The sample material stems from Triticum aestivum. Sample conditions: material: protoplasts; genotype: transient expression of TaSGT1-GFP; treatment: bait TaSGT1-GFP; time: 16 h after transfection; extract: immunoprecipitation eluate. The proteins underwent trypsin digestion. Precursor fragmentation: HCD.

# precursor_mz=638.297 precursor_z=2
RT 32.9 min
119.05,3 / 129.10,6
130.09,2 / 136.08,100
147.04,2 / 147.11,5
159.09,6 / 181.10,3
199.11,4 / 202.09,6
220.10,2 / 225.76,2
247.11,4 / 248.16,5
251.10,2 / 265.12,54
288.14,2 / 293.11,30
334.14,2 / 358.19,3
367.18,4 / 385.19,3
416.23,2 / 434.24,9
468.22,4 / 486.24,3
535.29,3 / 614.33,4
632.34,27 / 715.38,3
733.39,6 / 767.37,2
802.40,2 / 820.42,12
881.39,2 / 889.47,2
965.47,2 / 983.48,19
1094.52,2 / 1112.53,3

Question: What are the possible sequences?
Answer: YEYSTPTWTK
Estimated probability: 0.99

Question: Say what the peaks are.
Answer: 147.11 (y_1+) | 248.16 (y_2+) | 434.24 (y_3+) | 535.29 (y_4+) | 632.34 (y_5+) | 733.39 (y_6+) | 820.42 (y_7+) | 983.48 (y_8+) | 1112.53 (y_9+) | 293.11 (b_2+) | 129.10 (y_1-H2O+) | 130.09 (y_1-NH3+) | 416.23 (y_3-H2O+) | 614.33 (y_5-H2O+) | 715.38 (y_6-H2O+) | 358.19 (y_6-H2O++) | 802.40 (y_7-H2O+) | 965.47 (y_8-H2O+) | 1094.52 (y_9-H2O+) | 265.12 (a_2+) | 181.10 (int TP-H2O) | 199.11 (int TP) | 251.10 (int YS) | 288.14 (int TW) | 367.18 (int PTW-H2O) | 385.19 (int PTW) | 486.24 (int TPTW) | 136.08 (Imm-Y) | 159.09 (Imm-W)